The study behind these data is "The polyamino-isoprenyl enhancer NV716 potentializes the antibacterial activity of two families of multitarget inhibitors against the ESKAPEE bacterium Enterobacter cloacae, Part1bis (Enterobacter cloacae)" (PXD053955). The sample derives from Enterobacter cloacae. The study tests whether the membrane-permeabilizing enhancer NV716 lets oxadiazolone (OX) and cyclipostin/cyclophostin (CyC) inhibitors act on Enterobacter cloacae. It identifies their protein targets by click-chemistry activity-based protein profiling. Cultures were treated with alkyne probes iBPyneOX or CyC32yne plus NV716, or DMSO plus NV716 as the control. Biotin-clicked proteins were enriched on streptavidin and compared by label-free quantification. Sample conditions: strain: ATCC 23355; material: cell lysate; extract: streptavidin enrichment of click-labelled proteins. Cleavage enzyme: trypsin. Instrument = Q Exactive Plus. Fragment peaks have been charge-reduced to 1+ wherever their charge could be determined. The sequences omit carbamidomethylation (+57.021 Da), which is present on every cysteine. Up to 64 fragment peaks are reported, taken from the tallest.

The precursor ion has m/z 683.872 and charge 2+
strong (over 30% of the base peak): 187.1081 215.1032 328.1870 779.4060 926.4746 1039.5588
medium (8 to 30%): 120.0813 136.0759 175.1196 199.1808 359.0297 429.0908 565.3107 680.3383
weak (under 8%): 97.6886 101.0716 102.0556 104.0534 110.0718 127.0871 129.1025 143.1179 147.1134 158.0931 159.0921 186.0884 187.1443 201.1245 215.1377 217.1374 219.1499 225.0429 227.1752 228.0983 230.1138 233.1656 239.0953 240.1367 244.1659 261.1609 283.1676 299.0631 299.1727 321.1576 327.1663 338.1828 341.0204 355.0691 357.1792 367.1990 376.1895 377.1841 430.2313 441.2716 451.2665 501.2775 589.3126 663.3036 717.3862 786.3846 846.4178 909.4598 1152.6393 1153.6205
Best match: DVLLFVDNIYR [99%]
PTMs: none
Calculated mass: 1365.7293 Da
Intensity explained: 77%
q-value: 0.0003
From protein: ATP synthase subunit beta (atpD, A0ABD0BT61)
Protein positions: 237-247
Species: Enterobacter cloacae
Precursor neutral mass: 1365.729 Da
Fragment matches: 120.08 -> F immonium, 136.08 -> Y immonium, 158.09 -> y1-NH3+, 175.12 -> y1+, 187.11 -> a2+, 199.18 -> int LL-CO, 215.10 -> b2+, 227.18 -> int LL, 233.17 -> int LF-CO, 261.16 -> int LF, 321.16 -> y2-NH3+, 328.19 -> b3+, 338.18 -> y2+, 441.27 -> b4+, 451.27 -> y3+, 565.31 -> y4+, 680.34 -> y5+, 779.41 -> y6+, 926.47 -> y7+, 1039.56 -> y8+, 1152.64 -> y9+